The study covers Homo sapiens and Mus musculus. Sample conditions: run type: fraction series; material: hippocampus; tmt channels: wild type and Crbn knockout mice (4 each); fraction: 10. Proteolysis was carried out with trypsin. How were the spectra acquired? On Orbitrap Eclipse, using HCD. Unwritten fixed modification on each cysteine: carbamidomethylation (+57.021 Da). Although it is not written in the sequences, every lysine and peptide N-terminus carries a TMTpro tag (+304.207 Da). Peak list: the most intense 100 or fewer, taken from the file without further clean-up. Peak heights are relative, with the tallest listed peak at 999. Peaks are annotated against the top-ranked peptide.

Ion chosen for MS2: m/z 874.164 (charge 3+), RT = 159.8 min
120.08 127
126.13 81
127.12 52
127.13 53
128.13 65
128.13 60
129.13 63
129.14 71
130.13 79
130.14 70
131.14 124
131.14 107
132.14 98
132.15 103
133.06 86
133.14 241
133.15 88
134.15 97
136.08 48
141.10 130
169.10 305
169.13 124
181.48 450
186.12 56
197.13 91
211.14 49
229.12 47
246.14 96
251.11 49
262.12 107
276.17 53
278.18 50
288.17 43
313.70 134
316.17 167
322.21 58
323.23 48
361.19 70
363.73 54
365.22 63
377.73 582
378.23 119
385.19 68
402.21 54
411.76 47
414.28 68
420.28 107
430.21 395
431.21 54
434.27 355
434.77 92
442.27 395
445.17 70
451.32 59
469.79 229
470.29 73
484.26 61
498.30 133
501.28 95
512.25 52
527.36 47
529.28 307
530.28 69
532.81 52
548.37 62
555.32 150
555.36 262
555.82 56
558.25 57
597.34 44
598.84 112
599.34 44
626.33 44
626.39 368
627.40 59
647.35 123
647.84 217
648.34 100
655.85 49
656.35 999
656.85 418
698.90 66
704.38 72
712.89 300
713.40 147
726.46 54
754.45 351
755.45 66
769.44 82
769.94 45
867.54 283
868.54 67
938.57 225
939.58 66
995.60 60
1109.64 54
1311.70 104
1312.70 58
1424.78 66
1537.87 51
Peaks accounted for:
246.14: y(2) +IN
442.27: b(1) +H
555.36: b(2) +I
278.18: b(2)^2
626.39: b(3) +A
313.70: b(3)^2
754.45: b(4) +Q
377.73: b(4)^2
867.54: b(5) +L
434.27: b(5)^2
938.57: b(6) +A
469.79: b(6)^2
995.60: b(7) +G
498.30: b(7)^2
1109.64: b(8) +N
555.32: b(8)^2
598.84: b(9)^2 +S
1311.70: b(10) +D
656.35: b(10)^2
1424.78: b(11) +L
712.89: b(11)^2
1537.87: b(12) +I
769.44: b(12)^2
229.12: y(2)-NH3
647.35: b(10)-H2O^2
647.84: b(10)-NH3^2
704.38: b(11)-NH3^2
414.28: a(1)
527.36: a(2)
726.46: a(4)
141.10: internal-PA-CO
169.10: internal-PA
169.13: internal-PV-CO
197.13: internal-PV
211.14: internal-LP
262.12: internal-FN
316.17: internal-PAF
361.19: internal-FNV
365.22: internal-PVPA
430.21: internal-PAFN
529.28: internal-PAFNV
626.33: internal-PVPAFN
120.08: Imm-F
126.13: tag reporter
127.12: tag reporter
127.13: tag reporter
128.13: tag reporter
128.13: tag reporter
129.13: tag reporter
129.14: tag reporter
130.13: tag reporter
130.14: tag reporter
131.14: tag reporter
131.14: tag reporter
132.14: tag reporter
132.15: tag reporter
133.14: tag reporter
133.15: tag reporter
134.15: tag reporter
378.23: b(4)^2+i
431.21: internal-PAFN+i
434.77: b(5)^2+i
470.29: b(6)^2+i
530.28: internal-PAFNV+i
555.82: b(8)^2+i
599.34: b(9)^2+i
627.40: b(3)+i
648.34: b(10)-NH3^2+i
656.85: b(10)^2+i
713.40: b(11)^2+i
755.45: b(4)+i
769.94: b(12)^2+i
868.54: b(5)+i
939.58: b(6)+i
1312.70: b(10)+i
Candidate sequences:
1. HIAQLAGNSDLILPVPAFNVIN 0.99
Chemical formula: C114[13C]7H195N29[15N]2O33; Explained intensity: 85%; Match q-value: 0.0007; Specificity: one end was not made by the enzyme